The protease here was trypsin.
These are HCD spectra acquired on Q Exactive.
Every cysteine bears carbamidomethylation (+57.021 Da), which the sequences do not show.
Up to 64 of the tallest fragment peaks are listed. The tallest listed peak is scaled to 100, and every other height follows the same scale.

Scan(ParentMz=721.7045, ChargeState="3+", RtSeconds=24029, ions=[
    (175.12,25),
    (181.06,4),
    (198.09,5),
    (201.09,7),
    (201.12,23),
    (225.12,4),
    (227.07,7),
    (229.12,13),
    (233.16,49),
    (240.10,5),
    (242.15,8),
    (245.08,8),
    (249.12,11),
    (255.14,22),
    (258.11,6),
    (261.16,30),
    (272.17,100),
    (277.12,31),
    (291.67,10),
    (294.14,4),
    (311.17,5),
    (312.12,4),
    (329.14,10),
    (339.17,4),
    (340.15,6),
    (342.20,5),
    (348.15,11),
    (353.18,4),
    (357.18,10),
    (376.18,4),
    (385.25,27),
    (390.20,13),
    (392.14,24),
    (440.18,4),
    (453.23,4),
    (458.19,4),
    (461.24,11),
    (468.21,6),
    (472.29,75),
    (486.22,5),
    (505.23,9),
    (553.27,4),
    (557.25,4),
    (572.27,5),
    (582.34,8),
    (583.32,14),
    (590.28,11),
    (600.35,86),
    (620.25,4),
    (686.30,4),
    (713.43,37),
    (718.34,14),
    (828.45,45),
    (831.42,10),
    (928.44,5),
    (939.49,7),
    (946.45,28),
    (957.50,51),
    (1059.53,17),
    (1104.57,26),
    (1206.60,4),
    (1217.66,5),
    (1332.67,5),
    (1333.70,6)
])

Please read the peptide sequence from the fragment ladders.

Converting the precursor at m/z 721.7045 (3+) to neutral mass gives 2162.092 Da.

We read the y series from the C-terminus, starting from water plus a proton (19.018):
y1 175.12: +156.10 = R
y2 272.17: +97.05 = P
y3 385.25: +113.08 = L/I
y4 472.29: +87.04 = S
y5 600.35: +128.06 = Q
y6 713.43: +113.08 = L/I
y7 828.45: +115.02 = D
y8 957.50: +129.05 = E
y9 1104.57: +147.07 = F
y11 1332.67: +228.10 = a gap, perhaps D + L/I, or E + V, or M + P, or N + N
From the last y ion to the whole peptide (MH+): 830.43 = an unassigned stretch

b ladder from the N-terminus, baseline proton = 1.007:
b2 261.16: +260.15 = a gap, perhaps F + L/I
b3 390.20: +129.04 = E
b4 461.24: +71.04 = A
b5 590.28: +129.04 = E
b6 718.34: +128.06 = Q
b7 831.42: +113.08 = L/I
b8 946.45: +115.03 = D
b9 1059.53: +113.08 = L/I
b10 1206.60: +147.07 = F

Result: [260.15 Da]EAEQLDLFEDLQSLPR, incomplete where a mass is shown. Leu and Ile weigh the same, so both are written L.

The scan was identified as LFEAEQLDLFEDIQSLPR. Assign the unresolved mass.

260.15 = LF (calculated 260.152)
Calculated mass 2162.090 Da; observed 2162.092 Da.

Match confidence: confident, 99%
What each peak is: y(1) (175.12) | internal-EA (201.09) | internal-SL (201.12) | internal-ED-H2O (227.07) | internal-LD (229.12) | a(2) (233.16) | internal-EQ-H2O (240.10) | internal-QL (242.15) | internal-ED (245.08) | internal-FE-CO (249.12) | y(2)-NH3 (255.14) | internal-EQ (258.11) | b(2) (261.16) | y(2) (272.17) | internal-FE (277.12) | y(5)-H2O²⁺ (291.67) | internal-AEQ (329.14) | internal-LDL (342.20) | internal-FEA (348.15) | internal-QLD (357.18) | internal-DLF (376.18) | y(3) (385.25) | b(3) (390.20) | internal-FED (392.14) | internal-EAEQ (458.19) | b(4) (461.24) | y(4) (472.29) | internal-EQLD (486.22) | internal-DLFE (505.23) | b(5)-H2O (572.27) | y(5)-H2O (582.34) | y(5)-NH3 (583.32) | b(5) (590.28) | y(5) (600.35) | y(6) (713.43) | b(6) (718.34) | y(7) (828.45) | b(7) (831.42) | b(8)-H2O (928.44) | y(8)-H2O (939.49) | b(8) (946.45) | y(8) (957.50) | b(9) (1059.53) | y(9) (1104.57) | b(10) (1206.60) | y(11) (1332.67)